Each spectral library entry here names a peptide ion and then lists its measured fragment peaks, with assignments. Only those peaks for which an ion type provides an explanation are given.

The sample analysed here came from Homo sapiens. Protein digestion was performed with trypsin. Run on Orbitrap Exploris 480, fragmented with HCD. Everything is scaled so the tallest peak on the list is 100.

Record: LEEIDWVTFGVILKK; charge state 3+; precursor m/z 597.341
215.139[100%] [a2], 120.081[88%] [imm F], 905.581[84%] [y8], 129.102[75%] [y1-H2O], 159.092[52%] [imm W], 147.113[49%] [y1], 243.134[48%] [b2], 657.475[41%] [y6], 1004.653[34%] [y9], 804.532[29%] [y7],
130.086[25%] [y1-NH3], 275.208[24%] [y2], 302.113[22%] [DW internal], 388.293[20%] [y3], 501.377[20%] [y4], 372.178[18%] [b3], 242.185[17%] [LK internal], 340.152[17%] [EID-H2O internal], 259.093[17%] [EE internal], 358.159[16%] [EID internal],
1305.752[15%] [y11], 270.183[14%] [GVI internal]
Certainty: 99%

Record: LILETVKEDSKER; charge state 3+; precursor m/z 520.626
199.181[100%] [a2], 667.350[75%] [y11^2], 891.453[48%] [y7], 763.359[44%] [y6], 175.119[37%] [y1], 546.285[34%] [y9^2], 227.176[30%] [b2], 610.812[28%] [y10^2], 446.230[23%] [y7^2], 173.129[19%] [TV-CO internal],
1091.566[18%] [y9], 658.348[18%] [y11-H2O^2], 601.799[17%] [y10-H2O^2], 723.892[17%] [y12^2], 243.135[17%] [LE internal], 634.313[15%] [y5], 344.182[15%] [LET internal], 990.511[13%] [y8], 215.140[13%] [LE-CO internal], 495.764[12%] [y8^2],
201.125[9%] [TV internal]
Certainty: 99%